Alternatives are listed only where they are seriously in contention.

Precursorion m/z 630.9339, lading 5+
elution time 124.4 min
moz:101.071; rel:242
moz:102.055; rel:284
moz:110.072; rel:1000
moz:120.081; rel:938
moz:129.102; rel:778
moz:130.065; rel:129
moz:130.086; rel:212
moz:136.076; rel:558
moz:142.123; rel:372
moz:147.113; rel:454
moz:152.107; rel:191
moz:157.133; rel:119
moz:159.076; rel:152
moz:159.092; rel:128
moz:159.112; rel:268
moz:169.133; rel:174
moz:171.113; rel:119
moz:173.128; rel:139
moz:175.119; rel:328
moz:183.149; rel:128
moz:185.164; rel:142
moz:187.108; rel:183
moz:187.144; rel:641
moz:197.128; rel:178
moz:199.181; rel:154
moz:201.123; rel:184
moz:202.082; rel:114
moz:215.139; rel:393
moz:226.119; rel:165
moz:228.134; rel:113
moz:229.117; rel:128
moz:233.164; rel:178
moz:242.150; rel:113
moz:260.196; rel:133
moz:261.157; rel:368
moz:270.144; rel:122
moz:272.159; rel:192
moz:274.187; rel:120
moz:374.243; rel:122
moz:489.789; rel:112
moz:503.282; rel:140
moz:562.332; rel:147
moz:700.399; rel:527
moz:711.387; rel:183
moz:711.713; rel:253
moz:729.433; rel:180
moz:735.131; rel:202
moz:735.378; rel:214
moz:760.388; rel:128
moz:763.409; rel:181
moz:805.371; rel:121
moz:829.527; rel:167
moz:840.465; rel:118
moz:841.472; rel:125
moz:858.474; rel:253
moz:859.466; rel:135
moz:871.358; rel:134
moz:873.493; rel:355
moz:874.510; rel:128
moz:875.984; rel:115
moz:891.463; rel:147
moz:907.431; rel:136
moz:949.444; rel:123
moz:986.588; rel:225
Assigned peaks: immonium E at 102.06 | immonium H at 110.07 | immonium F at 120.08 | y1-H2O at 129.10 | y1-NH3 at 130.09 | y1 at 147.11 | a2 at 187.14 | b2-H2O at 197.13 | b2 at 215.14 | y2 at 261.16 | y3 at 374.24 | y4 at 503.28 | y10++ at 562.33 | y19+++ at 711.39 | y15++ at 840.47 | y8 at 873.49 | y16++ at 875.98 | b16-H2O++ at 907.43 | y9 at 986.59
Putative peptide: LTSVVM(+15.99)EKDPFHASC(+57.02)LPVHIGTLVELNK (prob. 90%)
Chemical formula: C140H228N36O42S2; Theoretical neutral mass: 3149.6253 Da; Precursor error: +2.5 ppm; Intensity explained: 45%; From protein: Cell division cycle protein 16 homolog (CDC16, Q13042); Species: Homo sapiens; Measured neutral mass: 3149.633 Da; Residues the ladder does not order: L1-T2, S3-D9, P10-H12, S14-V18, G21-V24

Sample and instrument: Source species: Homo sapiens. Conditions of this sample: strain: primary erythroid progenitor (CFU-E) cells; material: whole cell lysate; clinical group: healthy donor; treatment: unstimulated, growth factor deprived; method: label-free LC-MS/MS, Q Exactive. Protein digestion was performed with trypsin. Fragmentation technique: HCD.